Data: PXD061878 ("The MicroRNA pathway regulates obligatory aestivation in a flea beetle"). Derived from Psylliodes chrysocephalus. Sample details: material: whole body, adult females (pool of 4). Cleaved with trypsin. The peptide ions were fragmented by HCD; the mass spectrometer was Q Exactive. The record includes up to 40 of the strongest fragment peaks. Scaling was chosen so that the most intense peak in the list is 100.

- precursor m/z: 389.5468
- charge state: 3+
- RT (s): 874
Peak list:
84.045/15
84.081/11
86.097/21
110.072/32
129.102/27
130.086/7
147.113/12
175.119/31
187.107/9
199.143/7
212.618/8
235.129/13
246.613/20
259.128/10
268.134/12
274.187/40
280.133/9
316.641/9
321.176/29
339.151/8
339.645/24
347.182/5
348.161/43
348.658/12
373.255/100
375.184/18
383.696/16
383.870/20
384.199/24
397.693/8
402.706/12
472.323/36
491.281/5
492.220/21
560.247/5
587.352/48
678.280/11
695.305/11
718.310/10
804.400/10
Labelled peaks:
- 175.119: y1 +R
- 274.187: y2 +V
- 373.255: y3 +V
- 472.323: y4 +V
- 587.352: y5 +D
- 695.305: b6
- 348.161: b6++
- 397.693: b7++ +V
- 678.280: b6-NH3
- 339.151: b6-H2O++
- 339.645: b6-NH3++
- 383.870: p-NH3+++
- 199.143: internal VV
- 84.045: imm. Q-NH3
- 84.081: imm. K-NH3
- 110.072: imm. H
Putative peptide: HKDAQDVVVR, confident
Mods: none
Chemical formula: C49H83N17O16
Monoisotopic mass: 1165.6204 Da
Precursor mass error: -1.5 ppm
Matched intensity: 58%
Cleavages seen: 5 of 9
Protein: PDZ and LIM domain protein Zasp (PSYICH_LOCUS8488, A0A9P0CZ39)
Residues: 31-40
Neutral mass: 1165.619 Da
Order not shown by the fragments: H1-Q5